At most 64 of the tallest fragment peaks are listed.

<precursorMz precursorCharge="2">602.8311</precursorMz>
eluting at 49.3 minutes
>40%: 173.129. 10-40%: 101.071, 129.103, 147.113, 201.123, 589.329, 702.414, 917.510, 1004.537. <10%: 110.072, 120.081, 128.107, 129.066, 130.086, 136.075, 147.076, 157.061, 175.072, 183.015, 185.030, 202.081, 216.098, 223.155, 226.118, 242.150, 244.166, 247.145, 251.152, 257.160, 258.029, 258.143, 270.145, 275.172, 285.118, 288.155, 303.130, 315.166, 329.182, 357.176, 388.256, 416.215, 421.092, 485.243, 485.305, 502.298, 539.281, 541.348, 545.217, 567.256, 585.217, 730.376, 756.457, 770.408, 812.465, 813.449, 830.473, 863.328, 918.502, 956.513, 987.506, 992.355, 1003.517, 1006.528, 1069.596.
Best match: SLSSQLSNLQK, almost certain
Calculated monoisotopic mass: 1203.6459 Da; Share of listed intensity explained: 77%; Backbone bonds with an ion: 9 of 10; Protein match: Lamin-B1 (LMNB1, P20700); Organism: Homo sapiens; Measured neutral mass: 1203.648 Da; Stretches of unproven order: S1-L2
Assignments:
173.129  a2
1004.537  y9
201.123  b2
702.414  y6
589.329  y5
147.113  y1
129.103  y1-H2O
917.510  y8
101.071  Imm-Q
130.086  y1-NH3
270.145  b3-H2O
258.143  y2-NH3
303.130  SSQ internal
275.172  y2
288.155  b3
242.150  QL internal
216.098  SQ internal
502.298  y4
175.072  SS internal
388.256  y3
202.081  SN internal
813.449  y7-NH3
315.166  LSN internal
830.473  y7
357.176  b4-H2O
285.118  SSQ-H2O internal
257.160  y2-H2O
987.506  y9-NH3
147.076  SS-CO internal
416.215  LSSQ internal
157.061  SS-H2O internal
329.182  SQL internal
812.465  y7-H2O

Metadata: The sample analysed here came from Homo sapiens. Sample conditions: method: Q Exactive, LC-MS/MS. Fragmentation was done with HCD.